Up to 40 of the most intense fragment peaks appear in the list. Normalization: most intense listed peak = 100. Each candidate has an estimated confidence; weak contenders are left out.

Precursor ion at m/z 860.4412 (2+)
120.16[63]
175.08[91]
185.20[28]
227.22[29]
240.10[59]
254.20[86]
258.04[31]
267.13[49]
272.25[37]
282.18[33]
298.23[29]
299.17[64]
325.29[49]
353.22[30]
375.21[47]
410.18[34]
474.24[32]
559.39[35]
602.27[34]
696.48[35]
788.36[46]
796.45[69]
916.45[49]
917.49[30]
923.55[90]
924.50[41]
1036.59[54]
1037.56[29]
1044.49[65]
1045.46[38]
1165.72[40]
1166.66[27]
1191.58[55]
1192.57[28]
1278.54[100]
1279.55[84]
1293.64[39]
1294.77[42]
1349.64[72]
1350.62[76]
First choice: LGTVASFQQWQVAER (99%)
Monoisotopic mass: 1718.8740 Da | Matched intensity: 54% | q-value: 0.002 | From protein: Protein mono-ADP-ribosyltransferase PARP10 (PARP10, Q53GL7) | Taxon: Homo sapiens | Order not shown by the fragments: L1-T3, A13-E14
Interpreted peaks:
120.16[63] F immonium
175.08[91] y1
185.20[28] none
227.22[29] none
240.10[59] none
254.20[86] b3-H2O
258.04[31] none
267.13[49] none
272.25[37] b3
282.18[33] none
298.23[29] none
299.17[64] none
325.29[49] none
353.22[30] b4-H2O
375.21[47] y3
410.18[34] none
474.24[32] y4
559.39[35] none
602.27[34] y5
696.48[35] none
788.36[46] y6
796.45[69] none
916.45[49] y7
917.49[30] y7 isotope
923.55[90] none
924.50[41] none
1036.59[54] none
1037.56[29] none
1044.49[65] y8
1045.46[38] y8 isotope
1165.72[40] none
1166.66[27] none
1191.58[55] y9
1192.57[28] y9 isotope
1278.54[100] y10
1279.55[84] y10 isotope
1293.64[39] none
1294.77[42] none
1349.64[72] y11
1350.62[76] y11 isotope

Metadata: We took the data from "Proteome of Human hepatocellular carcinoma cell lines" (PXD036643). Origin (species): Homo sapiens. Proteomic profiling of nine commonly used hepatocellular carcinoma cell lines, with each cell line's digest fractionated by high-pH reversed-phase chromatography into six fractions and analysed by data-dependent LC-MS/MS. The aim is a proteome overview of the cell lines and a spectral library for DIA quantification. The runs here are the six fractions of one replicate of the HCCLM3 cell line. Sample conditions: run type: fraction series; strain: HCCLM3; material: cultured cells; health: hepatocellular carcinoma; medium: DMEM with 10% fetal bovine serum; extract: whole-cell lysate tryptic peptides, high-pH reversed-phase fractionated; fraction: 6. Proteins were cut into peptides with trypsin. These are HCD spectra acquired on Q Exactive HF. Fragment m/z values are accurate only to about 0.5.